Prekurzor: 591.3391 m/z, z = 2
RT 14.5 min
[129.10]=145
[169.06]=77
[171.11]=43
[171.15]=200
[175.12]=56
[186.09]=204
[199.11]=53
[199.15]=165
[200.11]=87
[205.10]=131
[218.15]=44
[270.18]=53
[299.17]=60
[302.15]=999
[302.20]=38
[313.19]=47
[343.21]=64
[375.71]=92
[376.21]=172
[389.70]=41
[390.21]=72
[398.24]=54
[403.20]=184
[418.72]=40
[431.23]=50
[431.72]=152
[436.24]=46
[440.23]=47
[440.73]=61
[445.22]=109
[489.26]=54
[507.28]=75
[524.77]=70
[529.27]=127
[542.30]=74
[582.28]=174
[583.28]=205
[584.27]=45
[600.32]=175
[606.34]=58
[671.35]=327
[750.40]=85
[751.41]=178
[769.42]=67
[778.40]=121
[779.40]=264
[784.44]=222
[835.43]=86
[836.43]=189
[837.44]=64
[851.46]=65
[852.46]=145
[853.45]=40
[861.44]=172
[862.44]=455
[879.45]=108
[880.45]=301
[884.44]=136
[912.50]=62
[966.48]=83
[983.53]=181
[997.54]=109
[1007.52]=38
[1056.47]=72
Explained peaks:
171.15  a2
175.12  y1
199.15  b2
200.11  int. AAG
270.18  b3
313.19  int. AQL
343.21  y3
398.24  b4
529.27  y5
583.28  y6-NH3
600.32  y6
671.35  y7
784.44  y8
912.50  y9
983.53  y10
Best candidate: VVAQLAAGEPAR, probability 0.99
Mods: none; Monoisotopic mass: 1180.6564 Da; Matched intensity: 25%; Bonds covered: 8 of 11; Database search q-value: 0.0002; Protein match: Class I SAM-dependent methyltransferase (C3Y92_01055, A0A4P6HJD0); Stretches of unproven order: G8-E9, P10-A11
Probably mixed in: GQIDYVATTSK (2+), giving b2 186.09, b3 299.17, y4 436.24, y5 507.28, y7 769.42, y8 884.44

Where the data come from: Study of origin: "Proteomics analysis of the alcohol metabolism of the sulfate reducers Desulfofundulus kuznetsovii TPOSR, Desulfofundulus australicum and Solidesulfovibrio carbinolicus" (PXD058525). Conditions of this sample: material: cells; genotype: wild type; treatment: electron donor: ethanol; dose: 20 mM; medium: sulfate basal medium with cobalt and vitamin B12; time: mid-exponential phase. Proteolytic enzyme: trypsin. The instrument was Orbitrap Exploris 480, and the fragmentation method was HCD.